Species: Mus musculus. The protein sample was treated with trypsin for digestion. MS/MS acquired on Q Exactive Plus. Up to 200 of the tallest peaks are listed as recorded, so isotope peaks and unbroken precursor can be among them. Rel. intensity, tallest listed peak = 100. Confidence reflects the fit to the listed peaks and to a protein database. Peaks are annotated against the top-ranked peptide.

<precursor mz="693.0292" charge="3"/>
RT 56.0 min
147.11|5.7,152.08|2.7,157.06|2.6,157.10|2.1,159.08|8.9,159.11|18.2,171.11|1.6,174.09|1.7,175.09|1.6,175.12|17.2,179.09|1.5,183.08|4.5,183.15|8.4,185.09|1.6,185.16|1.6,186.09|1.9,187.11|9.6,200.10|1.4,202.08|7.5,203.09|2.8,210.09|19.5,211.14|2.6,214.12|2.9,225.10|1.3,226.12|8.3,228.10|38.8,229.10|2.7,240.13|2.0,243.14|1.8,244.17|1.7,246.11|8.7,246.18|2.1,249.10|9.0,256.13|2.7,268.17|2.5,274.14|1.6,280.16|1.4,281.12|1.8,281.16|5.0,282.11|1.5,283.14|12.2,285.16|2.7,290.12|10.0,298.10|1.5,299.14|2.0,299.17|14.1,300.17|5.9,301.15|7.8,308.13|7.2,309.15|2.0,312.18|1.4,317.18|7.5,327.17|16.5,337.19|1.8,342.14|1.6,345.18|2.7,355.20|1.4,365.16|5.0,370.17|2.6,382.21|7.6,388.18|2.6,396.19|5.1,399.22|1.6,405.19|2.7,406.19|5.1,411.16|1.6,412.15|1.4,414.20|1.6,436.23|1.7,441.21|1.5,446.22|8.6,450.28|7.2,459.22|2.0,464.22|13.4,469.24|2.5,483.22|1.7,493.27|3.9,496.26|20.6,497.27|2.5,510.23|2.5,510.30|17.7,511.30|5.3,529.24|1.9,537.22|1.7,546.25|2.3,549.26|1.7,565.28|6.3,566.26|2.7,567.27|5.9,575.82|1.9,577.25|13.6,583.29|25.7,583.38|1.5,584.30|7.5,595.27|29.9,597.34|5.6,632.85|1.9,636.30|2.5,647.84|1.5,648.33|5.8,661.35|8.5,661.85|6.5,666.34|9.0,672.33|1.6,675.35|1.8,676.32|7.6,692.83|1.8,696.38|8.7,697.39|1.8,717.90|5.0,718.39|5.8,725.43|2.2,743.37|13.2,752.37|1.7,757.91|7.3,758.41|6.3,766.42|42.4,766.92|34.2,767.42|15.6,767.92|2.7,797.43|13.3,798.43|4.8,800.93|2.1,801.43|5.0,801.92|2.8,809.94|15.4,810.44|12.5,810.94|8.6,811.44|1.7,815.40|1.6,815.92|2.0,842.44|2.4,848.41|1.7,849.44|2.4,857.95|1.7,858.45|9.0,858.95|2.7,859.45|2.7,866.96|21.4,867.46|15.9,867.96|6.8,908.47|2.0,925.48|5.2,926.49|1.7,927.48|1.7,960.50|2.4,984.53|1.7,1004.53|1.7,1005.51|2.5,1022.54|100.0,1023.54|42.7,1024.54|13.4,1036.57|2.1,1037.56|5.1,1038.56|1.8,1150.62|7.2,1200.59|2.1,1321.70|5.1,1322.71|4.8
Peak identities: 1022.54 y9; 1023.54 y9 isotope; 766.42 y14++; 228.10 b3-H2O; 766.92 y14++ isotope; 583.29 y5; 866.96 y16++; 496.26 y4; 159.11 int(SV-CO); 510.30 int(PLGNK); 175.12 y1; 327.17 b4-H2O; 867.46 y16++ isotope; 767.42 y14++ 2nd isotope; 809.94 y15++; 1024.54 y9 2nd isotope; 797.43 y7; 810.44 y15++ isotope; 283.14 int(SVN-H2O); 187.11 int(SV); 858.45 y16-NH3++; 159.08 b2; 696.38 y6; 246.11 b3; 810.94 y15++ 2nd isotope; 661.35 y12++; 183.15 int(PL-CO); 226.12 int(PQ); 301.15 int(SVN); 382.21 int(PLGN); 317.18 a4; 202.08 int(NS); 584.30 y5 isotope; 757.91 y14-NH3++; 1150.62 y10; 867.96 y16++ 2nd isotope; 661.85 y12++ isotope; 565.28 y5-H2O; 758.41 y14-NH3++ isotope; 300.17 int(GNK); 718.39 y13++ isotope; 511.30 int(PLGNK) isotope; 925.48 y8; 1321.70 y12; 717.90 y13++; 801.43 y15-NH3++; 798.43 y7 isotope; 214.12 int(VN); 203.09 int(NS) isotope; 229.10 b3-H2O isotope; 566.26 y5-NH3; 859.45 y16-NH3++ 2nd isotope; 767.92 y14++ 3rd isotope; 285.16 int(LGN); 858.95 y16-NH3++ isotope; 256.13 int(SSV-H2O); 345.18 b4; 211.14 int(PL); 388.18 int(SSVN); 268.17 int(PLG); 497.27 y4 isotope; 1005.51 y9-NH3; 546.25 b6; 800.93 y15-H2O++; 157.10 int(SP-CO); 908.47 y8-NH3; 459.22 b5; 632.85 y11++; 575.82 y10++; 697.39 y6 isotope; 243.14 int(NK); 1004.53 y9-H2O; 811.44 y15++ 3rd isotope; 857.95 y16-H2O++; 174.09 int(NS-CO); 926.49 y8 isotope; 171.11 int(LG); 399.22 y3; 274.14 int(SSV); 185.09 int(SP); 441.21 b5-H2O; 312.18 y2; 355.20 int(SPLG); 225.10 int(SH)
Peptide call: ASSVNSPLGNKPQTLSPSHR, very strong
Molecular formula: C87H145N29O30; Error: -2.6 ppm; Share of listed intensity explained: 71%; Cleavages seen: 18 of 19; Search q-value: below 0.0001; Protein match: Zinc finger C2HC domain-containing protein 1A (Zc2hc1a, Q8BJH1); Organism: Mus musculus